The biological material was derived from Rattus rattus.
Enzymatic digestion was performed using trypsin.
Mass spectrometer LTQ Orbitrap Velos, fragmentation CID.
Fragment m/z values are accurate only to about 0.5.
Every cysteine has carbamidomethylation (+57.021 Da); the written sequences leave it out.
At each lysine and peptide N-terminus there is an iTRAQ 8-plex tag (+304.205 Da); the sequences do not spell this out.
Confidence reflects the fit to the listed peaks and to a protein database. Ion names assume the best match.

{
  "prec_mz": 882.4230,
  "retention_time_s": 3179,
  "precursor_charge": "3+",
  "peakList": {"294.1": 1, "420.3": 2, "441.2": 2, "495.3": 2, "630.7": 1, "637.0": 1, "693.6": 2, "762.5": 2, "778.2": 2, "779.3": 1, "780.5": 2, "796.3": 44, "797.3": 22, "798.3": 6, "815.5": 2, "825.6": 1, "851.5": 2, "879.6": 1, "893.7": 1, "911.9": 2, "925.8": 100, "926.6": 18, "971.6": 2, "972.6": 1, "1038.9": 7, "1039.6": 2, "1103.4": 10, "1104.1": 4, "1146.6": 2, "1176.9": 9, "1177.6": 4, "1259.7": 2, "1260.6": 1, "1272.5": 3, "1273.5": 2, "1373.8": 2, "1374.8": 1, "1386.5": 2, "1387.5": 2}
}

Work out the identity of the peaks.
796.3	y6
1272.5	y10
1386.5	y11
1146.6	b8
1259.7	b9
1373.8	b10
925.8	b14++
1038.9	b16++
1103.4	b17++
1176.9	b18++
797.3	y6 13C
1260.6	b9 13C
1273.5	y10 13C
1374.8	b10 13C
1387.5	y11 13C

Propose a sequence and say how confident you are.
LQM(+15.99)SVPGILNPHEIPEEM(+15.99)CD
Probability: 99%
Other possibilities: none

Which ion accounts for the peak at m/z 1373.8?
m/z: 1373.8 | Ion: b10 | Description: the first 10 residues (LQMSVPGILN), charge 1+

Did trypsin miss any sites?
The peptide contains none.

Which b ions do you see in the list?
b8, b9, b10, b14, b16, b17 and b18.